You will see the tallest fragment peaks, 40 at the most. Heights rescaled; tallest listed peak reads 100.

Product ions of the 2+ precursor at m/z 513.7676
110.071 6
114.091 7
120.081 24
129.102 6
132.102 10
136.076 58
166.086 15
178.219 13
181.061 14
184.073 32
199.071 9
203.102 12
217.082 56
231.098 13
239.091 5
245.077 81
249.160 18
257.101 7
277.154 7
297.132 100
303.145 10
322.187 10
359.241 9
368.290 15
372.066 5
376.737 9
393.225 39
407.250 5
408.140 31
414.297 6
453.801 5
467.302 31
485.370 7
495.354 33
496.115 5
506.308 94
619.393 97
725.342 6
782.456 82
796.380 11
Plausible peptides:
- DEYLLARF: firm, 99%
Chemical formula: C48H71N11O14
Calculated monoisotopic mass: 1025.5182 Da
Error: +2.4 ppm
Backbone bonds with an ion: 6 of 7
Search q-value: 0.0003
Source protein: Disabled homolog 2 (DAB2, P98082)
Position in protein: 36-43
Protein's organism: Homo sapiens
Neutral mass: 1025.521 Da
Residues whose order the peaks leave open: D1-E2
What each peak is: 166.086 is y1 | 322.187 is y2 | 393.225 is y3 | 506.308 is y4 | 619.393 is y5 | 782.456 is y6 | 245.077 is b2 | 408.140 is b3 | 217.082 is a2 | 249.160 is int. YL-CO | 277.154 is int. YL | 120.081 is imm F | 136.076 is imm Y

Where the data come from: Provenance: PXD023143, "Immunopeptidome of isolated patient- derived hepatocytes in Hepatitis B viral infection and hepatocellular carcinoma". Source organism: Homo sapiens. Recorded for this sample: extract: HLA-I bound peptides (immunoprecipitation). No protease was used to prepare these peptides. Setup: Orbitrap Fusion Lumos, HCD.